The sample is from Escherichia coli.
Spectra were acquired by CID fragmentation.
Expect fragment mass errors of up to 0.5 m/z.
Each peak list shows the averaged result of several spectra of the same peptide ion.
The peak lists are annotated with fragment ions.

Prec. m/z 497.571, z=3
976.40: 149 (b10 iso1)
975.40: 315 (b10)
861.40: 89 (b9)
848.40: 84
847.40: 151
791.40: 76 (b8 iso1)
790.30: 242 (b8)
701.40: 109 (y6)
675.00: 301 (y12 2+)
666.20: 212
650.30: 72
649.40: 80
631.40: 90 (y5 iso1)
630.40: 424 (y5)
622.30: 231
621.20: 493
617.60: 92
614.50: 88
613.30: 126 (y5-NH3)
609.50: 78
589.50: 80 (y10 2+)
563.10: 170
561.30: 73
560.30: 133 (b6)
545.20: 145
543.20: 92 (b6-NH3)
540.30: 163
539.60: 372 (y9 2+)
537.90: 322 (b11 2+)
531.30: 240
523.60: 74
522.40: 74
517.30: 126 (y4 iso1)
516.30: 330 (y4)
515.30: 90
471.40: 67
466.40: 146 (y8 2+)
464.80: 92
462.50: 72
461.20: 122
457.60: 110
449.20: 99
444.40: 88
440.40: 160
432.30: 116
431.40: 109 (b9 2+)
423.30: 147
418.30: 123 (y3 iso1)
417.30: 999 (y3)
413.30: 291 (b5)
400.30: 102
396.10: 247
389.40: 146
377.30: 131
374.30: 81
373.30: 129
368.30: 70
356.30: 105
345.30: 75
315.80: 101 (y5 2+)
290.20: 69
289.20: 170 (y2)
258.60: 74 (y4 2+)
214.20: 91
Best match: AANGVFDDANVQNR
Match confidence: 99%
Alternative assignments: -
Mods: none
Elemental formula: C61H95N21O23
Monoisotopic mass: 1489.6910 Da